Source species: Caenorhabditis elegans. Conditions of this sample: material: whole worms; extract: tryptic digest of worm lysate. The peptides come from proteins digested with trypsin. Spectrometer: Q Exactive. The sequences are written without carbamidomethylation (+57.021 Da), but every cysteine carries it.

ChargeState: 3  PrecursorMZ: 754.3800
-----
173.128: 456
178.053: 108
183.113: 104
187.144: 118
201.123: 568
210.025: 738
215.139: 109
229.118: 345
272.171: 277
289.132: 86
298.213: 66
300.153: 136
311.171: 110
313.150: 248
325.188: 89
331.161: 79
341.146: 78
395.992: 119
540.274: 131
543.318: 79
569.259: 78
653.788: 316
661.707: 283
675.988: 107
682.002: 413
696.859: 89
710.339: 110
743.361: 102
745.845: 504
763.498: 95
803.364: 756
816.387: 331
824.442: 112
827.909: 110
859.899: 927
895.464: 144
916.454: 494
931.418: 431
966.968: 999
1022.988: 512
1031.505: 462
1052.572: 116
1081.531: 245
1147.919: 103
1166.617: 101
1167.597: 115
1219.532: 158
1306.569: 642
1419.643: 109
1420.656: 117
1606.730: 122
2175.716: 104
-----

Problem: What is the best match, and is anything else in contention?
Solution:
  VTQTLLDAISCKDFETYTR	almost certain, 99%

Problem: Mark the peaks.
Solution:
mz,ion
966.97,y16^2+
859.90,y14^2+
803.36,y13^2+
1306.57,y10
201.12,b2
745.85,y12^2+
916.45,y15^2+
173.13,a2
931.42,y7
229.12,int LD
816.39,y6
653.79,y10^2+
313.15,int TQT-18
1081.53,y18^2+
1219.53,y9
300.15,int LDA
540.27,y4
187.14,int TL-28
1420.66,y11 iso1
824.44,b8-18
710.34,y11^2+
311.17,b3-18
215.14,int TL
1419.64,y11
183.11,b2-18
289.13,int CK
543.32,b5
331.16,int TQT

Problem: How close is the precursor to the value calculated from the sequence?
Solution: From the calculated m/z, 754.3755, an error of +6.0 ppm follows.

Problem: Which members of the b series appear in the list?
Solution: b2 and b5.

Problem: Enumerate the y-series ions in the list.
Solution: y4, y6, y7, y9, y10, y11, y12, y13, y14, y15, y16 and y18.